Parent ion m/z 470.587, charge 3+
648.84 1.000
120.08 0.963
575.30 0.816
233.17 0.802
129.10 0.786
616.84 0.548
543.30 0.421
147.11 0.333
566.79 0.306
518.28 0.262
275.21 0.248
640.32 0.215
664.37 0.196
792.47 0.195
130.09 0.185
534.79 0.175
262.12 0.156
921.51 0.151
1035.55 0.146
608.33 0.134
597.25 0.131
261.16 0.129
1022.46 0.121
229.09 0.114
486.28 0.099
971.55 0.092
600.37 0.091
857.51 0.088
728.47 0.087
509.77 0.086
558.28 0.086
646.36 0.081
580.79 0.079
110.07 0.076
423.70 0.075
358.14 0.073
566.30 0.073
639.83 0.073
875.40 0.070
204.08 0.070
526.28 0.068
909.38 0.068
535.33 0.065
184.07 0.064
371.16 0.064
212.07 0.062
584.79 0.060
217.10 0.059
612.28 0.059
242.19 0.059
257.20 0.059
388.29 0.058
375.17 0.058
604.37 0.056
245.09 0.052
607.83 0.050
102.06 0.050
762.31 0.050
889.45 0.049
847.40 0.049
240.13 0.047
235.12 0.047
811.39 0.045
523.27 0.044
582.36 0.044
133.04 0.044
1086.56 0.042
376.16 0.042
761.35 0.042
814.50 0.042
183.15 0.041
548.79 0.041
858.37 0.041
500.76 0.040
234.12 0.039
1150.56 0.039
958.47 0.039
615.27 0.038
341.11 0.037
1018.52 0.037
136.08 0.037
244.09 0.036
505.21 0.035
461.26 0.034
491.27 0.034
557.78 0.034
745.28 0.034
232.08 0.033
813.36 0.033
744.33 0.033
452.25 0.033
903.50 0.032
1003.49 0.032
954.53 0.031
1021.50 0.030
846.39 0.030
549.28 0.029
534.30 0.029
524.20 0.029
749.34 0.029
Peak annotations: y1 = 147.11, y2 = 275.21, y3 = 388.29, y4 = 535.33, y5 = 664.37, y6 = 792.47, y7 = 921.51, y7^2 = 461.26, y8 = 1035.55, y8^2 = 518.28, y9^2 = 575.30, y10^2 = 648.84, b2 = 261.16, b8 = 1022.46, y1-H2O = 129.10, y1-NH3 = 130.09, y2-H2O = 257.20, y5-CH4SO = 600.37, y5-H2O = 646.36, y6-CH4SO = 728.47, y7-CH4SO = 857.51, y7-H2O = 903.50, y7-H2O^2 = 452.25, y8-CH4SO = 971.55, y8-NH3 = 1018.52, y8-CH4SO^2 = 486.28, y8-NH3^2 = 509.77, y9-CH4SO^2 = 543.30, y9-H2O^2 = 566.30, y9-NH3^2 = 566.79, y10-CH4SO^2 = 616.84, y10-H2O^2 = 639.83, y10-NH3^2 = 640.32, b8-CH4SO = 958.47, a2 = 233.17, int NN = 229.09, int FN-CO = 234.12, int IK = 242.19, int NE = 244.09, int FN = 262.12, int NNE = 358.14, int FNN = 376.16, int FNNE = 505.21, Imm-E = 102.06, Imm-F = 120.08
Possible peptides:
- LFNNEKEM[+15.9949]IKK (very high, 99%)
Formula: C62H104N16O19S; Intensity explained: 77%; Neutral mass: 1408.739 Da; Residues whose order the peaks leave open: none

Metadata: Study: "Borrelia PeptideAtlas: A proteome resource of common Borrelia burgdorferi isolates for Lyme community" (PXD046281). Biological source: Borreliella burgdorferi. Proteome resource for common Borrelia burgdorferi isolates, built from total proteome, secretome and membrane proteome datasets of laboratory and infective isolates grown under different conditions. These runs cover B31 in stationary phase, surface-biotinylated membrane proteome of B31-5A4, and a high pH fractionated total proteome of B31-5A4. Recorded for this sample: run type: fraction series; strain: B31-5A4; extract: total proteome, high pH reversed-phase fractionation; fraction: fraction 7.